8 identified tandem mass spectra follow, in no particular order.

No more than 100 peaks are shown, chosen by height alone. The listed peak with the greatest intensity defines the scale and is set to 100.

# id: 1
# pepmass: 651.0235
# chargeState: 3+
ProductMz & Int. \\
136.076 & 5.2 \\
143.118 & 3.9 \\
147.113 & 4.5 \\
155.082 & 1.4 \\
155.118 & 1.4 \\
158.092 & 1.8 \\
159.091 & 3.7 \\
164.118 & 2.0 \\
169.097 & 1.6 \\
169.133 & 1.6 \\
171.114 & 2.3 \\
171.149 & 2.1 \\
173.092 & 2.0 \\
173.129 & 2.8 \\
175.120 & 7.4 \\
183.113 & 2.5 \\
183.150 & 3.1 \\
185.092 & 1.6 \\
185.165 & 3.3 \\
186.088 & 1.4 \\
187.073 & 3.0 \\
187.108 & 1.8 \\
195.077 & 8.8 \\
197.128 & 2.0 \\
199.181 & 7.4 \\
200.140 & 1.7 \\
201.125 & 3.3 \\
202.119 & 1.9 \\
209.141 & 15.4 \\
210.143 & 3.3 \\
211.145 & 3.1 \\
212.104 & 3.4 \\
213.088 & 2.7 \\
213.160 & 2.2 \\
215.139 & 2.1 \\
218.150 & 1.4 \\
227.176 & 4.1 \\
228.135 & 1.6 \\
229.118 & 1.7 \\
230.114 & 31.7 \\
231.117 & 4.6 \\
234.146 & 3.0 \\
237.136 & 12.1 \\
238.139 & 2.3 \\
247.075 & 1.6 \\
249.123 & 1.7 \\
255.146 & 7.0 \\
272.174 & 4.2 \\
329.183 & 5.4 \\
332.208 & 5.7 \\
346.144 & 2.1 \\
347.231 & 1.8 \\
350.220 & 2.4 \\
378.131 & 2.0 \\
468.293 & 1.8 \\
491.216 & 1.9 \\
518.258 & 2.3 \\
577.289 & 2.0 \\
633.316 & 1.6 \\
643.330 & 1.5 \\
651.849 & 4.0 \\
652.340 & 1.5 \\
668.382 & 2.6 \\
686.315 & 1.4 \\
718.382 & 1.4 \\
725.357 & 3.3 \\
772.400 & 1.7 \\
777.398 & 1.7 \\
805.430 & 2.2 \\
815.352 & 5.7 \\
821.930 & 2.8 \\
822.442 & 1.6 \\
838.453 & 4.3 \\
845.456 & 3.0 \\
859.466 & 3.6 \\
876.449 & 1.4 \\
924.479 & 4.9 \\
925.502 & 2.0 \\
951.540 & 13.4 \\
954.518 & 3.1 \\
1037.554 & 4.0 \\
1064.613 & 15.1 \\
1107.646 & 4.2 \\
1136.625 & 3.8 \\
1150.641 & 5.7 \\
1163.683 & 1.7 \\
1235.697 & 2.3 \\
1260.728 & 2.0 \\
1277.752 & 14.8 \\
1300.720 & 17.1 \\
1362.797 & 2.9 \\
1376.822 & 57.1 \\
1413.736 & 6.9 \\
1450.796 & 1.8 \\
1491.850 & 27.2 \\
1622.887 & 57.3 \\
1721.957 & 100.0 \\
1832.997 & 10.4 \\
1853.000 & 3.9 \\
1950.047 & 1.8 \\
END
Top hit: TQVMDVGIRPLWSPVPR (99%)
Mods: none | Chemical formula: C88H143N25O23S | Calculated monoisotopic mass: 1950.0509 Da | Precursor error: -1.2 ppm | Explained intensity: 61%
What each peak is: 175.120 y1, 272.174 y2, 468.293 y4, 951.540 y8, 1107.646 y9, 1277.752 y11, 1376.822 y12, 1491.850 y13, 1622.887 y14, 1721.957 y15, 230.114 b2, 329.183 b3, 158.092 y1-17, 255.146 y2-17, 1260.728 y11-17, 1832.997 y16-17, 212.104 b2-18, 213.088 b2-17, 202.119 a2, 143.118 int GI-28, 169.133 int PV-28, 171.114 int GI, 183.150 int PL-28, 185.092 int SP, 197.128 int PV, 200.140 int QV-28, 211.145 int PL, 228.135 int QV, 231.117 int VM, 247.075 int MD, 346.144 int VMD, 159.091 imm(W)

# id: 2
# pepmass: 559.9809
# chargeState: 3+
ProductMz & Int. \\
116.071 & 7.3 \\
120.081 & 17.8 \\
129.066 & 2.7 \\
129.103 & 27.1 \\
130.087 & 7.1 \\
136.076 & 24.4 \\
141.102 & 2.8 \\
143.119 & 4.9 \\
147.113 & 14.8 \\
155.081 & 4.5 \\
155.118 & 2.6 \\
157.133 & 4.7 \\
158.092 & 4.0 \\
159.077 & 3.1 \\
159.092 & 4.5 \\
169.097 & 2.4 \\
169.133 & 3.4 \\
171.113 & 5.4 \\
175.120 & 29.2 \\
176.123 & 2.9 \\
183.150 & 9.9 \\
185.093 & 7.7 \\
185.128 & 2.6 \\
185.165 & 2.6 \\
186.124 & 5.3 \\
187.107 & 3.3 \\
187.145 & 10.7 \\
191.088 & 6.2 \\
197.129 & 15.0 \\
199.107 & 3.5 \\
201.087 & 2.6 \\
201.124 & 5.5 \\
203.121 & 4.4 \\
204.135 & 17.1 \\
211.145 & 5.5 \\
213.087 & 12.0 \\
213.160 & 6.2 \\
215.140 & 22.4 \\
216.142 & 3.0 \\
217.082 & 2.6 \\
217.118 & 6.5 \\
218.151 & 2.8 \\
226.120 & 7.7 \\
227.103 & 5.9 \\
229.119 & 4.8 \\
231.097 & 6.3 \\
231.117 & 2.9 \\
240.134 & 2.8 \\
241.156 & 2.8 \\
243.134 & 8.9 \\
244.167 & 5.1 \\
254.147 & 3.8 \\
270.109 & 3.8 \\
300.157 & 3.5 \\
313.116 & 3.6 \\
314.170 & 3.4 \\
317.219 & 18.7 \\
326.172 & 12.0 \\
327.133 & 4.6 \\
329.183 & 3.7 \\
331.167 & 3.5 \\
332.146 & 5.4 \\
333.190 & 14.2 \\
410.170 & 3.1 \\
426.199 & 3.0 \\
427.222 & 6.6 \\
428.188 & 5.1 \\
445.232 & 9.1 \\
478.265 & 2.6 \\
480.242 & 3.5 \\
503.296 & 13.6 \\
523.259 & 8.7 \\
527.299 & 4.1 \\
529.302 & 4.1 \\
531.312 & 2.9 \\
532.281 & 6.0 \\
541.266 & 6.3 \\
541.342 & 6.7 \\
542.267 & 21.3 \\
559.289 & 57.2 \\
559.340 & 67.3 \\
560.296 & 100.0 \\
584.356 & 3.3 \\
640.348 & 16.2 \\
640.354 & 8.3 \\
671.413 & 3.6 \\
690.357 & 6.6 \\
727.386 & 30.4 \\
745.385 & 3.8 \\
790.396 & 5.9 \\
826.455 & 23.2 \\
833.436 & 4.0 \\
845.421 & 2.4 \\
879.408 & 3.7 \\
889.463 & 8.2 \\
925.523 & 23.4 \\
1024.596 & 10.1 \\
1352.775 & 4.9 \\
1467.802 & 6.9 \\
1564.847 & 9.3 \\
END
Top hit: LPDGGTLVVVSHGGTIR (99%)
Mods: none | Chemical formula: C73H124N22O23 | Calculated monoisotopic mass: 1676.9210 Da | Precursor error: -0.1 ppm | Explained intensity: 23%
What each peak is: 175.120 y1, 503.296 y5, 640.354 y6, 727.386 y7, 826.455 y8, 925.523 y9, 1024.596 y10, 1352.775 y14, 1467.802 y15, 1564.847 y16, 211.145 b2, 326.172 b3, 541.266 b6, 158.092 y1-17, 186.124 y3-18^2, 523.259 b6-18, 183.150 a2, 270.109 int PDG, 327.133 int PDGG, 329.183 int GGTL, 176.123 y1+i

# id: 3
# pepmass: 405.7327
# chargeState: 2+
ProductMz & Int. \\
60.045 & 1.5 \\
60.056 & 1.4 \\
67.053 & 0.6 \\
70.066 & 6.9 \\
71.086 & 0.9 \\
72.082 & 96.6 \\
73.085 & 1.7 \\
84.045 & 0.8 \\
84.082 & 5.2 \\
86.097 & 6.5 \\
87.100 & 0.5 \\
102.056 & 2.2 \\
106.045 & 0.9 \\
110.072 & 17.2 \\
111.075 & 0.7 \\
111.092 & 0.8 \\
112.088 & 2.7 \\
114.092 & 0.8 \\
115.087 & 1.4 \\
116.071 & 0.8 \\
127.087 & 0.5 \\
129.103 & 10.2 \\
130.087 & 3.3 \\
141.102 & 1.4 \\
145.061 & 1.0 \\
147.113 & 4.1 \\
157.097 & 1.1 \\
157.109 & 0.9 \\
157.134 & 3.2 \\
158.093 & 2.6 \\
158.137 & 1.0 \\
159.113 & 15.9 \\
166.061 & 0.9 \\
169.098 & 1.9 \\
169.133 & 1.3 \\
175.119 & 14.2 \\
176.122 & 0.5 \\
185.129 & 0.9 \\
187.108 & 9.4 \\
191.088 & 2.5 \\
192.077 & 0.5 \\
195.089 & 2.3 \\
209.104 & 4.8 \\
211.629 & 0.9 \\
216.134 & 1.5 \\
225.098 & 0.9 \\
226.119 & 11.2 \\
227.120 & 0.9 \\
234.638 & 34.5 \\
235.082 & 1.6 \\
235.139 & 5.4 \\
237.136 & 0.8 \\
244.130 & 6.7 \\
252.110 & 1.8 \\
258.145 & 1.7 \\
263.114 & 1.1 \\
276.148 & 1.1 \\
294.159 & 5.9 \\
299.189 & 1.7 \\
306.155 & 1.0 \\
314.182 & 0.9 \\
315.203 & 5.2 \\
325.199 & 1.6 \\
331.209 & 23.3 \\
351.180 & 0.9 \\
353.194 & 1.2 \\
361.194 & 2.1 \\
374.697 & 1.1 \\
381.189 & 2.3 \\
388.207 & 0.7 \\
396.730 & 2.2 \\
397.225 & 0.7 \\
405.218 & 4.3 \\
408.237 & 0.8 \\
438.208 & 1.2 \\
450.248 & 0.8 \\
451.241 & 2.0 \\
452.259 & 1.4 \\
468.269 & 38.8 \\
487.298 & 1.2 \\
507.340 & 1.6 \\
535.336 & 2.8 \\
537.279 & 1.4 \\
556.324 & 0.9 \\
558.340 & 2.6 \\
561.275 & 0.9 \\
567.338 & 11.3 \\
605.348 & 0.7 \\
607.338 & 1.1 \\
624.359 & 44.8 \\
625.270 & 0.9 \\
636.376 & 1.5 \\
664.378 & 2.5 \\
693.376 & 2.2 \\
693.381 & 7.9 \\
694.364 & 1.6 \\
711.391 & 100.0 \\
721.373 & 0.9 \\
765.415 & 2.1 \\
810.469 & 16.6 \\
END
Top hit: VSGVHGVR (99%)
Mods: none | Chemical formula: C34H59N13O10 | Calculated monoisotopic mass: 809.4508 Da | Precursor error: +0.1 ppm | Explained intensity: 80%
What each peak is: 175.119 y1, 331.209 y3, 468.269 y4, 234.638 y4^2, 567.338 y5, 624.359 y6, 711.391 y7, 187.108 b2, 244.130 b3, 537.279 b6, 157.109 y1-18, 158.093 y1-17, 314.182 y3-17, 451.241 y4-17, 607.338 y6-17, 693.381 y7-18, 694.364 y7-17, 169.098 b2-18, 226.119 b3-18, 159.113 a2, 216.134 a3, 396.730 precursor-18^2, 397.225 precursor-17^2, 129.103 int GV-28, 145.061 int SG, 157.097 int GV, 195.089 int HG, 237.136 int VH, 294.159 int GVH, 351.180 int GVHG, 381.189 int SGVH, 60.045 imm(S), 72.082 imm(V), 110.072 imm(H), 112.088 imm(R-17), 73.085 imm(V)+i, 111.075 imm(H)+i, 176.122 y1+i, 227.120 b3-18+i, 235.139 y4^2+i

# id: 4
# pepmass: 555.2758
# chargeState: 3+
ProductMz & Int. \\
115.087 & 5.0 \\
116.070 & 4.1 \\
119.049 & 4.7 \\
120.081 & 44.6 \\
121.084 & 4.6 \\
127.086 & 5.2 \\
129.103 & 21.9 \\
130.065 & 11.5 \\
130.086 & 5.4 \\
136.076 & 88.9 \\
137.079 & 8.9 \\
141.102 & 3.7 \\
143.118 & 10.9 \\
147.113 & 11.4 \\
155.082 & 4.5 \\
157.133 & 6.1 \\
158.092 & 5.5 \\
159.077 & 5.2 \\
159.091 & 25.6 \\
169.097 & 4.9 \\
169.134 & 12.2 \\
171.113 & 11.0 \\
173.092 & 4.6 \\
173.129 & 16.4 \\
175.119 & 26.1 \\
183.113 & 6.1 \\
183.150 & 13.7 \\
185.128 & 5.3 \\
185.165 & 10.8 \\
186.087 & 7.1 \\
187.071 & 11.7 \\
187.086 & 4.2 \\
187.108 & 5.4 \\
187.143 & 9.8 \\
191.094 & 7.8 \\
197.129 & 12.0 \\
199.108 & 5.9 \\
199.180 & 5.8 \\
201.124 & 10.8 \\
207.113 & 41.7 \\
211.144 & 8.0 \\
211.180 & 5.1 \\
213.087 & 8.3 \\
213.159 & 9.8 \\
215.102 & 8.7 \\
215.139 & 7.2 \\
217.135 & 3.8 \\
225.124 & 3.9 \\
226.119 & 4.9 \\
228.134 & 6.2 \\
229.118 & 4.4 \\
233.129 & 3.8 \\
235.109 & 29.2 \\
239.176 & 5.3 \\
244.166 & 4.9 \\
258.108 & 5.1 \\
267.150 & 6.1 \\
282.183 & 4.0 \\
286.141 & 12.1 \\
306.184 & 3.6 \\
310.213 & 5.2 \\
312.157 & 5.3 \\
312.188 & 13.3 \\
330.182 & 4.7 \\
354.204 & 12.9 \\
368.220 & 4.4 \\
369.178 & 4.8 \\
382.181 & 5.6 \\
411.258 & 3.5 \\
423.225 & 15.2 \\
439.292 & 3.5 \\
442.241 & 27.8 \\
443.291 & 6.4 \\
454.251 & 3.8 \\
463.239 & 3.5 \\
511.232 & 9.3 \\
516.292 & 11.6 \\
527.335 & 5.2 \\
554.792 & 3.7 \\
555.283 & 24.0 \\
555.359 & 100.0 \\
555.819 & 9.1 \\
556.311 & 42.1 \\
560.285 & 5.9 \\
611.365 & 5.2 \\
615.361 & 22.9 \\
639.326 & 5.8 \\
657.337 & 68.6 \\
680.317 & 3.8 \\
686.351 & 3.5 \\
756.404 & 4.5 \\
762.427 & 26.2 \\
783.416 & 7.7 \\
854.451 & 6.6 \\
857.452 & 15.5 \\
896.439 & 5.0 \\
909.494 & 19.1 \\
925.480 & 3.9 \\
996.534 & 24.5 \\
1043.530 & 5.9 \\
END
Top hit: YAVDATWTVPHFEK (99%)
Mods: none | Chemical formula: C79H110N18O22 | Calculated monoisotopic mass: 1662.8042 Da | Precursor error: +0.8 ppm | Explained intensity: 35%
What each peak is: 147.113 y1, 423.225 y3, 560.285 y4, 657.337 y5, 756.404 y6, 857.452 y7, 1043.530 y8, 235.109 b2, 129.103 y1-18, 130.086 y1-17, 639.326 y5-18, 207.113 a2, 306.184 a3, 286.141 int AVD, 511.232 int PHFE, 120.081 imm(F), 136.076 imm(Y), 159.091 imm(W), 121.084 imm(F)+i, 137.079 imm(Y)+i

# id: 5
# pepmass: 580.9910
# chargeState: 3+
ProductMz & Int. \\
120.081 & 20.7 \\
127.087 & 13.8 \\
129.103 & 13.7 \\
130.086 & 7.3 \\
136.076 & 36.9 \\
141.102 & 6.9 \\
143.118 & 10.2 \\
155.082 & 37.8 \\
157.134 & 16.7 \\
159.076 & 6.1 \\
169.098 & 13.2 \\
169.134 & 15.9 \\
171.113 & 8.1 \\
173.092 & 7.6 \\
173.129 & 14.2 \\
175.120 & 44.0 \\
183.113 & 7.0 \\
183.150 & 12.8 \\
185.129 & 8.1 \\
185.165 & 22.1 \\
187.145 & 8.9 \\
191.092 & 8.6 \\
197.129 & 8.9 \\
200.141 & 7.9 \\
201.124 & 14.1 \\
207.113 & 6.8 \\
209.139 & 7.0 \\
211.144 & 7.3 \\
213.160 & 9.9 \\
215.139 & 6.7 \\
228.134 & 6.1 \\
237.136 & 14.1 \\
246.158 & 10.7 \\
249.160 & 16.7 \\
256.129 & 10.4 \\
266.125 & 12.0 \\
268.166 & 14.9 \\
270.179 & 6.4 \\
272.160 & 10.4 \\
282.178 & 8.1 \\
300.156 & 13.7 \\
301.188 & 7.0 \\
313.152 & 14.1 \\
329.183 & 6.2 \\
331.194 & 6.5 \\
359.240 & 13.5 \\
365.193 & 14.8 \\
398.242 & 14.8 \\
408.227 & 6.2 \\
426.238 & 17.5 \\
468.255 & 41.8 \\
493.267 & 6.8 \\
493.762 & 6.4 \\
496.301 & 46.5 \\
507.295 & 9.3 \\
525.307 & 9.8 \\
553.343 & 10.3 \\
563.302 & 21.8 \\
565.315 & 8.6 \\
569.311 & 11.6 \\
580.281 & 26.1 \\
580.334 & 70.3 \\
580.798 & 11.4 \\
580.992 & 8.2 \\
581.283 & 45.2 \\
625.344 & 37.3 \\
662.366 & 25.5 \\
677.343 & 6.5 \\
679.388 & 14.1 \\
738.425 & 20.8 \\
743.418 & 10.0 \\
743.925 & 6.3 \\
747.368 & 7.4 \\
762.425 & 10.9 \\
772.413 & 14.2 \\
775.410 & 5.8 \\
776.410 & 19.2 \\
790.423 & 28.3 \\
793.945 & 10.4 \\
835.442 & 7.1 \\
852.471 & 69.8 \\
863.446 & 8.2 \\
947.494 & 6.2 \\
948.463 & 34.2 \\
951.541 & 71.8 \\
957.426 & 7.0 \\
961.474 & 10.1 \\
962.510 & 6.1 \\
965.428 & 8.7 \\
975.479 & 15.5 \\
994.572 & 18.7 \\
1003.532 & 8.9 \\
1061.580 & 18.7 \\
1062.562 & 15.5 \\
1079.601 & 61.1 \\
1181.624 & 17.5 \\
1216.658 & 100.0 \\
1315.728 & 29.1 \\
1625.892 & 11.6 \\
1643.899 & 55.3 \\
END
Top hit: [Acetyl]-PERRTVALVTLGC[Carbamidomethyl]AR (90%)
Mods: acetylation on the N-terminus and carbamidomethylation on C13 | Chemical formula: C73H129N25O22S | Calculated monoisotopic mass: 1739.9465 Da | Precursor error: +2.7 ppm | Explained intensity: 11%
What each peak is: 175.120 y1, 246.158 y2, 677.343 y6, 776.410 y7, 852.471 b7, 563.302 b4-18, 835.442 b7-17, 775.410 b14-17^2, 580.992 precursor^3

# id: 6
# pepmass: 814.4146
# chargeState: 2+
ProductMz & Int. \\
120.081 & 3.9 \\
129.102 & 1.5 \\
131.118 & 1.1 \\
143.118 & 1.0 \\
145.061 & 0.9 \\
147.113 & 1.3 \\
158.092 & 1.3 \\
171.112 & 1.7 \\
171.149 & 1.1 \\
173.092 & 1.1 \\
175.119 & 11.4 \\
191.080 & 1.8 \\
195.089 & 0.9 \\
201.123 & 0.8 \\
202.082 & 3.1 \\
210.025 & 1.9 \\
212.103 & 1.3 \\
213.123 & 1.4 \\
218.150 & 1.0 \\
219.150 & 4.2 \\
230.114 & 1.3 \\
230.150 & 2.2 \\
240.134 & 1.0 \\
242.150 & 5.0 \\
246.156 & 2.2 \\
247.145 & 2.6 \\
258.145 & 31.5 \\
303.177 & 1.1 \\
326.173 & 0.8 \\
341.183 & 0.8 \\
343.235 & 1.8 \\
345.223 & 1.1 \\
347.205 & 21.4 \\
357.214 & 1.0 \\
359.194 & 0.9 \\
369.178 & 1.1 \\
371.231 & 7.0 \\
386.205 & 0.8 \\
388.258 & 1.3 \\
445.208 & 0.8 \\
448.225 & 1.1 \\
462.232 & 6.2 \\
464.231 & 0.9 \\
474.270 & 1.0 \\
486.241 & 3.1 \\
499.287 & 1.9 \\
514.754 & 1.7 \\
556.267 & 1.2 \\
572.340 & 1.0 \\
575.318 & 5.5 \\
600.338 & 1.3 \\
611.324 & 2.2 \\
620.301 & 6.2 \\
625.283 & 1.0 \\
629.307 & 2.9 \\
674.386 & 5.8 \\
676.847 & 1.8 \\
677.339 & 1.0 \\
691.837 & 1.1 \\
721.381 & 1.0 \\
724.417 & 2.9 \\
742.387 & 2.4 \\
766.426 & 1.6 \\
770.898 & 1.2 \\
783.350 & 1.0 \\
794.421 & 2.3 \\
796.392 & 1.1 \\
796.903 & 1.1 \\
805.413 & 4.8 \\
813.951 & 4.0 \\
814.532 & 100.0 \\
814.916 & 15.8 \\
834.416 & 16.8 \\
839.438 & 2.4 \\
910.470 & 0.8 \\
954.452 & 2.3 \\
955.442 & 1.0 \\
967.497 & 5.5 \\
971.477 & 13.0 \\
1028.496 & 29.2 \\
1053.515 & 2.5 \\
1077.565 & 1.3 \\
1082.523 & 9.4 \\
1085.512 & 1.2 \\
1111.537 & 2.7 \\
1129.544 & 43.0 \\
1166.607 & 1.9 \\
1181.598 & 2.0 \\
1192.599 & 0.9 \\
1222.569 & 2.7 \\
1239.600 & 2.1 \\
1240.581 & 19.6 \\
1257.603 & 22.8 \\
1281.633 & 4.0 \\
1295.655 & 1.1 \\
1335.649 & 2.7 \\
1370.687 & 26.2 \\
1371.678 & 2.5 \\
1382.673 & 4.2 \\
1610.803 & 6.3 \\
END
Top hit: SGILQTGHC[Carbamidomethyl]VIDTAR (99%)
Mods: carbamidomethylation on C9 | Chemical formula: C67H114N22O23S | Calculated monoisotopic mass: 1626.8148 Da | Precursor error: -0.1 ppm | Explained intensity: 62%
What each peak is: 175.119 y1, 246.156 y2, 347.205 y3, 462.232 y4, 575.318 y5, 674.386 y6, 834.416 y7, 971.477 y8, 486.241 y8^2, 1028.496 y9, 514.754 y9^2, 1129.544 y10, 1257.603 y11, 629.307 y11^2, 1370.687 y12, 742.387 y13^2, 770.898 y14^2, 145.061 b2, 258.145 b3, 371.231 b4, 499.287 b5, 600.338 b6, 794.421 b8, 954.452 b9, 1053.515 b10, 1166.607 b11, 1281.633 b12, 1382.673 b13, 691.837 b13^2, 158.092 y1-17, 445.208 y4-17, 1111.537 y10-18, 556.267 y10-18^2, 1239.600 y11-18, 1240.581 y11-17, 620.301 y11-18^2, 676.847 y12-18^2, 677.339 y12-17^2, 240.134 b3-18, 230.150 a3, 343.235 a4, 572.340 a6, 766.426 a8, 805.413 precursor-18^2, 143.118 int GI-28, 171.112 int GI, 173.092 int TA, 195.089 int GH, 212.103 int QT-18, 230.114 int QT, 242.150 int LQ

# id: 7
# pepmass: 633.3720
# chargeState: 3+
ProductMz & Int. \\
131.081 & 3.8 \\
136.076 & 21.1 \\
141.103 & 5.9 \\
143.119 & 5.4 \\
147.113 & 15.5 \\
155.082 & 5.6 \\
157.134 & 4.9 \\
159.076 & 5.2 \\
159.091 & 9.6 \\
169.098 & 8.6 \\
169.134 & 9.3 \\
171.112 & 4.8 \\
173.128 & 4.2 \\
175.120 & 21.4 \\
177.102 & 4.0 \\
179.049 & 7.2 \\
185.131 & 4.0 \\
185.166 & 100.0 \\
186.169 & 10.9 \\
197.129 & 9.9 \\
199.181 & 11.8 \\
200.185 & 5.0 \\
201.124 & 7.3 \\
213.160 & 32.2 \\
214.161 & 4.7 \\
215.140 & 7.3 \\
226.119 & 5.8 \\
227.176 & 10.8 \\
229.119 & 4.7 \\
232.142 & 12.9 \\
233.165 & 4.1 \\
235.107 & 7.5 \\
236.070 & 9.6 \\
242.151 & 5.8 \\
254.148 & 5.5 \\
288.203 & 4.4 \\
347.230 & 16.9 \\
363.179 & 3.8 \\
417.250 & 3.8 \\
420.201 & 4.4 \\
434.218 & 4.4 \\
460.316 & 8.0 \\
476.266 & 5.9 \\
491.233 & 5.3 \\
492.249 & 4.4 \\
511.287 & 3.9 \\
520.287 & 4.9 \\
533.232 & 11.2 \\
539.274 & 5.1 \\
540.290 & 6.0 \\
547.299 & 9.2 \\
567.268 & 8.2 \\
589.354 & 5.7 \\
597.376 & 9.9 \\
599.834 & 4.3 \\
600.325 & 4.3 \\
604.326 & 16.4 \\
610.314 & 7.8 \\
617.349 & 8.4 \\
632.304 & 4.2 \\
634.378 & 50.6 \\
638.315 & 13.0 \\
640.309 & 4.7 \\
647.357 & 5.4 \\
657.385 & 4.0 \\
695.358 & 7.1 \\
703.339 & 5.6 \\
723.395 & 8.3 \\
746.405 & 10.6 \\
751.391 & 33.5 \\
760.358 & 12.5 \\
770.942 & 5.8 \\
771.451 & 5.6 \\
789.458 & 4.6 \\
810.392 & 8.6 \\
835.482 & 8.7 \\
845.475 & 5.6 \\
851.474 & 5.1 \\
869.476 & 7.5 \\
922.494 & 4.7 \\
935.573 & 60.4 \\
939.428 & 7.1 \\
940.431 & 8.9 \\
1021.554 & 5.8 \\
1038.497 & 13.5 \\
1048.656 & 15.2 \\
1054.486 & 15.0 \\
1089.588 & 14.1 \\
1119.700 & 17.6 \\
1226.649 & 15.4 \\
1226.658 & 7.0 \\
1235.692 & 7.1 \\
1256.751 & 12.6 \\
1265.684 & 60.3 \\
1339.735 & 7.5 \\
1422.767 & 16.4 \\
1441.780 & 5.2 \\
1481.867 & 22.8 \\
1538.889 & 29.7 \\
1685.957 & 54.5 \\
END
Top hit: VIFGPAGHALPQLHITVK (99%)
Mods: none | Chemical formula: C90H144N24O21 | Calculated monoisotopic mass: 1897.0938 Da | Precursor error: +0.2 ppm | Explained intensity: 38%
What each peak is: 147.113 y1, 347.230 y3, 460.316 y4, 597.376 y5, 935.573 y8, 1048.656 y9, 1119.700 y10, 1256.751 y11, 657.385 y12^2, 1481.867 y14, 1538.889 y15, 1685.957 y16, 213.160 b2, 417.250 b4, 185.166 a2, 226.119 int GPA, 363.179 int PAGH, 434.218 int PAGHA, 476.266 int PQLH, 547.299 int PAGHAL, 186.169 a2+i

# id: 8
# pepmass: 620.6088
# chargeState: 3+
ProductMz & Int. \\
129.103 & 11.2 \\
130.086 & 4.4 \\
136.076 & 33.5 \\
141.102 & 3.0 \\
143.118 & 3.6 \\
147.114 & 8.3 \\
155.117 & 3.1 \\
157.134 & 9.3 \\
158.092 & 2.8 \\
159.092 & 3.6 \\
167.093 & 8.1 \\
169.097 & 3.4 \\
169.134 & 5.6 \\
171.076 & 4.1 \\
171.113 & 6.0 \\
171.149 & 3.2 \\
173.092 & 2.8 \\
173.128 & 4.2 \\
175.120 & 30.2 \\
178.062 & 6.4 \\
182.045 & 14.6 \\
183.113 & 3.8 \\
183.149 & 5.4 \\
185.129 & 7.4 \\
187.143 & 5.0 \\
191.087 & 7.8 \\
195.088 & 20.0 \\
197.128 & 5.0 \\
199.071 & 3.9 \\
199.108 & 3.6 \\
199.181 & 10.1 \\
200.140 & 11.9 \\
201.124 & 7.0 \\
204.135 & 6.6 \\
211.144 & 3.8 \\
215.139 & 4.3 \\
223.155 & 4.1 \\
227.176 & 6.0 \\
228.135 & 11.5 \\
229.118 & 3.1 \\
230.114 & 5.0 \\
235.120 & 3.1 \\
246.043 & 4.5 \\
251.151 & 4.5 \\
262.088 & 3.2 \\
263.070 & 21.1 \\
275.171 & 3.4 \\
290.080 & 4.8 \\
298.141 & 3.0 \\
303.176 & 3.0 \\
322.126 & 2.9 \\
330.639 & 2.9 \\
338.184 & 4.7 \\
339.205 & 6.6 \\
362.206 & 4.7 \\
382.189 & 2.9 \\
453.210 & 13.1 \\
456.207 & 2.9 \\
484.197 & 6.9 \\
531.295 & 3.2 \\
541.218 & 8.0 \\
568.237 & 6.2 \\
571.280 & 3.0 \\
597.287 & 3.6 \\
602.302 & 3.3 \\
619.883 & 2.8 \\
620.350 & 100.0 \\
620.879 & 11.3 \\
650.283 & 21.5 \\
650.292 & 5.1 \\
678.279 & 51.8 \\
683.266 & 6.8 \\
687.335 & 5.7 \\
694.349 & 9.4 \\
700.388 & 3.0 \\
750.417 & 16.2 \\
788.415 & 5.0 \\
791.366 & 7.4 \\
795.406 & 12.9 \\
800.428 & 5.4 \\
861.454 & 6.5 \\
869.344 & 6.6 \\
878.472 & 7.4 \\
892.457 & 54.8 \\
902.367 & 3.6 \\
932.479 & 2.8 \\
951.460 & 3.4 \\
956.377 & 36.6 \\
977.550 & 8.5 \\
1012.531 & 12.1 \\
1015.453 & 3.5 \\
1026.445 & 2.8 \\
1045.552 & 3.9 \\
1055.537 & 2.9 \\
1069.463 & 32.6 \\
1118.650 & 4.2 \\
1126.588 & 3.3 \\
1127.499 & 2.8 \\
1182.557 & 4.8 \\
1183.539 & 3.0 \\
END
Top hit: GHSC[Carbamidomethyl]VHIISWDDYDR (99%)
Mods: carbamidomethylation on C4 | Chemical formula: C80H114N24O26S | Calculated monoisotopic mass: 1858.8057 Da | Precursor error: -0.6 ppm | Explained intensity: 33%
What each peak is: 175.120 y1, 453.210 y3, 568.237 y4, 683.266 y5, 869.344 y6, 956.377 y7, 1069.463 y8, 195.088 b2, 541.218 b5, 678.279 b6, 791.366 b7, 158.092 y1-17, 330.639 b6-18^2, 167.093 a2, 650.283 a6, 484.197 int HSC[Carbamidomethyl]V, 136.076 imm(Y), 159.092 imm(W)

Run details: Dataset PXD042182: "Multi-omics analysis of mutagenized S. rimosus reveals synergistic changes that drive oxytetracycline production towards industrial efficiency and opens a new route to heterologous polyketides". In terms of species, the sample is from Streptomyces rimosus subsp. rimosus. Digestion of the proteins employed trypsin. Note that the instrument was Q Exactive HF. Fragments with a clear isotope pattern were recalculated as singly charged ions.